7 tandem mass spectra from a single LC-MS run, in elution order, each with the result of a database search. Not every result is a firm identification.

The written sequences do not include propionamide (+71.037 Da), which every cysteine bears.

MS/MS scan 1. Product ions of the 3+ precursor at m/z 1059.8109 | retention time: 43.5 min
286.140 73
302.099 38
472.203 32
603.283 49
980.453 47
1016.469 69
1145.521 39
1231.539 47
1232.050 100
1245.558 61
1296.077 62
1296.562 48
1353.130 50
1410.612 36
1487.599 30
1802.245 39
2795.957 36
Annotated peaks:
- 1232.05: y24^2
- 286.14: b3
- 1016.47: y10
- 1245.56: y13
- 1353.13: y26^2
- 603.28: y6
- 1296.56: y25^2
- 980.45: y19^2
- 302.10: int DAD
- 1410.61: y27^2
- 472.20: b5
Top hit: GIDADLEGDETTSQKQ[+0.9840]ELGGDGEQVGGQEGR at M+1
Certainty: about even, 45%
Next best: GIDADLEGDETTSQ[+0.9840]KQELGGDGEQVGGQEGR at M+1, about even, 40%; other, less likely, 15%

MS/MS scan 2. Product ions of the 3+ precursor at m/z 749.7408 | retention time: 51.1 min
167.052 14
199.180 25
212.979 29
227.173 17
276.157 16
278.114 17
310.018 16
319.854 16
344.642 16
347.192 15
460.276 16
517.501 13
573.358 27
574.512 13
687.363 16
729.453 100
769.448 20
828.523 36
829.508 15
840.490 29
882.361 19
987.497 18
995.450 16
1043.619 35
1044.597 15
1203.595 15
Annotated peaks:
- 729.45: y7
- 828.52: y8
- 1043.62: y10
- 840.49: b8
- 573.36: y5
- 199.18: int LL-CO
- 769.45: b7
- 227.17: int LL
- 460.28: y4
- 276.16: y2
- 1203.60: b11
- 347.19: y3
Top hit: KAVQLTQAM[+15.9949]DTNTVGVLLAEK at M+1
Certainty: highly likely, 90%
Next best: -
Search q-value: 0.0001 | Order not fixed by the main ion series: K1-Q7, M9-T11, N12-T13, G15-V16, E20-K21

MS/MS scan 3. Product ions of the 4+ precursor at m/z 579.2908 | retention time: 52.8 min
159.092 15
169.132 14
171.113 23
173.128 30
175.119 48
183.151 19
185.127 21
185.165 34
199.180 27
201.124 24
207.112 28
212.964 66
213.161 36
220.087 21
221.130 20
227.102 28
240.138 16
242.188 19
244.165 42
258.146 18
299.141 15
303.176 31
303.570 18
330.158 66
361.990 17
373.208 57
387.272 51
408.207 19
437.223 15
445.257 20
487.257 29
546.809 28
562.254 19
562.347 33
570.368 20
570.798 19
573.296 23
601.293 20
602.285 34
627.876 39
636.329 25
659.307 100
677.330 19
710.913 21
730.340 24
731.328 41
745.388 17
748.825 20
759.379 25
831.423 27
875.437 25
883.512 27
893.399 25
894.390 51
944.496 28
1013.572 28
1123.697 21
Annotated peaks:
- 659.31: y7
- 330.16: y7^2
- 175.12: y1
- 303.18: y3
- 185.13: b2
- 601.29: y12^2
- 562.25: y6
Top hit: ALKPPCDLAMQSVEVPGSDGAR at M+2
Certainty: highly likely, 90%
Next best: -
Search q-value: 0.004 | Order not fixed by the main ion series: A1-L2, K3-M10, Q11-V15, G17-D19, G20-A21

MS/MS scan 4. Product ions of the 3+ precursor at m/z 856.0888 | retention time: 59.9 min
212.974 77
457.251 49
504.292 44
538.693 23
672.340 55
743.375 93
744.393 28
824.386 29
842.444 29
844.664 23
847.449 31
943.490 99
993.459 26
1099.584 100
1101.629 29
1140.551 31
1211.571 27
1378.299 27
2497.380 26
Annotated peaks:
- 1099.58: y12
- 943.49: y10
- 743.38: y8
- 672.34: y7
- 457.25: y5
- 842.44: y9
Top hit: SNPNHIIEDM[+15.9949]WLGVTVASQGPAGR at M+1
Certainty: more likely than not, 75%
Next best: SNPNHIIEDMW[+15.9949]LGVTVASQGPAGR at M+1, less likely, 10%; other, less likely, 15%
The peaks do not settle the modification site.

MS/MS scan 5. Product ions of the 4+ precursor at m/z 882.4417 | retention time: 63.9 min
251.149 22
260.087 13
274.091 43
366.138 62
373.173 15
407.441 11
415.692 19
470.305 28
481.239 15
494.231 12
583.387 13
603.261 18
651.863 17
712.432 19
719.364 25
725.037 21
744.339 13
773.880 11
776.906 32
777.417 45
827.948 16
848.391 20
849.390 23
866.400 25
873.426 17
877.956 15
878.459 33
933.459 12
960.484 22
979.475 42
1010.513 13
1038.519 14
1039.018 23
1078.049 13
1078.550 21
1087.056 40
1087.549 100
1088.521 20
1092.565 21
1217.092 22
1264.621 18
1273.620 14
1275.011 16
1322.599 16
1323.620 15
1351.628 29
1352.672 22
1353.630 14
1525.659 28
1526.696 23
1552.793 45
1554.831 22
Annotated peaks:
- 1087.55: y19^2 iso1
- 1552.79: y13
- 979.48: b9
- 1087.06: y19^2
- 878.46: y15^2 iso1
- 776.91: y13^2
- 1351.63: b13
- 470.31: y4
- 719.36: y12-H2O^2
- 866.40: b8
- 1039.02: y18^2 iso1
- 849.39: b8-H2O iso1
- 251.15: b2
- 1078.55: y19-NH3^2
- 1092.57: b10
- 725.04: y19^3
- 848.39: b8-H2O
- 712.43: y6
- 1264.62: b12
- 877.96: y15^2
- 481.24: b9-H2O^2
- 1038.52: y18^2
- 744.34: b15-H2O^2
- 1078.05: y19-H2O^2
- 260.09: int GDS
- 583.39: y5
- 494.23: b4
Top hit: IHENPSTSLLGDSPGTYTTPEEDELKELPVVR at M+3
Certainty: highly likely, 90%
Next best: -
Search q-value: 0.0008 | Order not fixed by the main ion series: I1-H2, E3-N4, P5-S8, G11-D12, G15-Y17, P20-K26, P29-R32

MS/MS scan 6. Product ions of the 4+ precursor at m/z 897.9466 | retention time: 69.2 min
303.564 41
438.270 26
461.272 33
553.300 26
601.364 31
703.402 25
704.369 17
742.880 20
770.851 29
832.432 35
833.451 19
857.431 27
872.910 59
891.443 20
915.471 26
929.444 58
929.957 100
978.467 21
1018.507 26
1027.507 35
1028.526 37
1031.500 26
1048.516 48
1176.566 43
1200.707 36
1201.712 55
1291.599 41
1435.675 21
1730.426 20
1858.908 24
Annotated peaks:
- 872.91: b17^2
- 929.44: b18^2
- 1048.52: y9
- 1176.57: y11
- 1291.60: y12
- 1027.51: b20^2
- 832.43: y7
- 461.27: y4
- 770.85: b15^2
- 1018.51: b20-H2O^2
- 553.30: int PVLQD
- 1031.50: y9-NH3
- 438.27: int PVLQ
- 703.40: y6
Top hit: SKTVIGDHGDEQSSVFGIPVLQDGASEEEINLSK at M+3
Certainty: highly likely, 90%
Next best: -
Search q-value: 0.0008 | Order not fixed by the main ion series: S1-V15, F16-G17, P19-V20, L21-Q22, G24-A25, S26-E27, E29-I30, N31-K34

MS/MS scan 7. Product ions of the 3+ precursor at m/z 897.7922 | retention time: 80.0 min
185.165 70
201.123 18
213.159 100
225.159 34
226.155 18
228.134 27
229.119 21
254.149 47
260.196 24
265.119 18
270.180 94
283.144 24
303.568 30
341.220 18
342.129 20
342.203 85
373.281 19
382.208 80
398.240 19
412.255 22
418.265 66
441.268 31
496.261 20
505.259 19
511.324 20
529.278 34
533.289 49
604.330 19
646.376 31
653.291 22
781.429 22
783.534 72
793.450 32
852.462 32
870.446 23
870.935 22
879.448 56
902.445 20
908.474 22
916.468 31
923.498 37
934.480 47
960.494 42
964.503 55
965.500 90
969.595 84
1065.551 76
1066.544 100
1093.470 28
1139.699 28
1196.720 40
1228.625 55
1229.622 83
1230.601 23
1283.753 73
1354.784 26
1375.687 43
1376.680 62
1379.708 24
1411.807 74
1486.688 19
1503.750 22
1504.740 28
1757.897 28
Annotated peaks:
- 213.16: b2
- 1066.54: y10
- 965.50: y9
- 342.20: b3
- 1229.62: y11
- 382.21: int QPGV
- 185.17: a2
- 418.27: y4
- 1376.68: y12
- 879.45: y16^2
- 533.29: y5
- 934.48: b8
- 254.15: int PGV
- 529.28: int PGVQF
- 793.45: y7
- 441.27: b4
- 916.47: b8-H2O
- 646.38: y6
- 1504.74: y13
- 1757.90: y16
- 228.13: int VQ
- 260.20: y2
- 870.45: y16-H2O^2
- 908.47: y8
- 870.94: y16-NH3^2
- 229.12: int EV
- 604.33: b5
- 201.12: y4-NH3^2
- 265.12: int YT
Top hit: VLEVYTTQPGVQFYTGN[+0.9840]FLDGTLK
Certainty: highly likely, 95%
Next best: -
Precursor mass error: +2.5 ppm | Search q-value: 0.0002 | Order not fixed by the main ion series: V1-L2, T6-Q8, P9-V11, G21-T22, L23-K24

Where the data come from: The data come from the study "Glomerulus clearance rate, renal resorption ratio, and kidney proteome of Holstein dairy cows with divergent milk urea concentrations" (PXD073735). Species of origin: Bos taurus. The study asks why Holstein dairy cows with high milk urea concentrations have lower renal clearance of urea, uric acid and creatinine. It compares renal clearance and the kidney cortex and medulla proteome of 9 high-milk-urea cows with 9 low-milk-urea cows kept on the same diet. Experimental condition: strain: German Holstein; material: kidney cortex and medulla; medium: total mixed ration, 15% crude protein. Cleaved with trypsin. Mass spectrometer: Q Exactive HF.